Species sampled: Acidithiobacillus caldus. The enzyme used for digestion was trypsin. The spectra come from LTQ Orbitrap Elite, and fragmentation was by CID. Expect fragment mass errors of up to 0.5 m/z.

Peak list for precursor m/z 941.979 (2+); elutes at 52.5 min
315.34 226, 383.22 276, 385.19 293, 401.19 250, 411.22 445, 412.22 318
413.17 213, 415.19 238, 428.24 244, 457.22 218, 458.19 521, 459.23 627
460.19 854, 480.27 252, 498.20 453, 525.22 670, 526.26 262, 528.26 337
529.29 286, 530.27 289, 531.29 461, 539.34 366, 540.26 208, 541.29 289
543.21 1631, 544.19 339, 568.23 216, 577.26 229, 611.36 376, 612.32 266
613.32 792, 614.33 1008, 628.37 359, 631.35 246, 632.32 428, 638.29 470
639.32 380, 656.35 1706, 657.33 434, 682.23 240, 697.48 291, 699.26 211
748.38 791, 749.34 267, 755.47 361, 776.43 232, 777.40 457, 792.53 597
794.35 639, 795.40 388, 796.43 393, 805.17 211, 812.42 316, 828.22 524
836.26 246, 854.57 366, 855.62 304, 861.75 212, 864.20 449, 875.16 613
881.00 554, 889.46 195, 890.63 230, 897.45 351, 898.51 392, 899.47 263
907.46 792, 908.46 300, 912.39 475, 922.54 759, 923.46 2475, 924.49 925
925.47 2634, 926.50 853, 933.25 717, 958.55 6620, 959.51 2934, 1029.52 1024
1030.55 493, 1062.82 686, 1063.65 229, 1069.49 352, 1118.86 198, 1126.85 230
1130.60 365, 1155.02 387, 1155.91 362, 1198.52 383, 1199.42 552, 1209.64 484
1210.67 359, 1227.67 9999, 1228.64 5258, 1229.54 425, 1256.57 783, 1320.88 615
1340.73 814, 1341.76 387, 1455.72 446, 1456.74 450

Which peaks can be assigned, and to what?
577.26 = y5 | 748.38 = y7 +GN | 958.55 = y9 +PL | 1029.52 = y10 +A | 1130.60 = y11 +T | 1227.67 = y12 +P | 614.33 = y12++ | 1340.73 = y13 +L | 1455.72 = y14 +D | 428.24 = b4 | 543.21 = b5 +D | 656.35 = b6 +L | 854.57 = b8 +PT | 925.47 = b9 +A | 1209.64 = y12-H2O | 411.22 = b4-NH3 | 525.22 = b5-H2O | 638.29 = b6-H2O | 907.46 = b9-H2O | 628.37 = a6 | 897.45 = a9 | 544.19 = b5 M+1 | 657.33 = b6 M+1 | 749.34 = y7 M+1 | 926.50 = b9 M+1 | 959.51 = y9 M+1 | 1030.55 = y10 M+1 | 1228.64 = y12 M+1 | 1341.76 = y13 M+1 | 1456.74 = y14 M+1

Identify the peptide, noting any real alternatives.
IDAQDLPTAPLGNSDDLK (confidence 99%)

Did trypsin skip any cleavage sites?
Zero.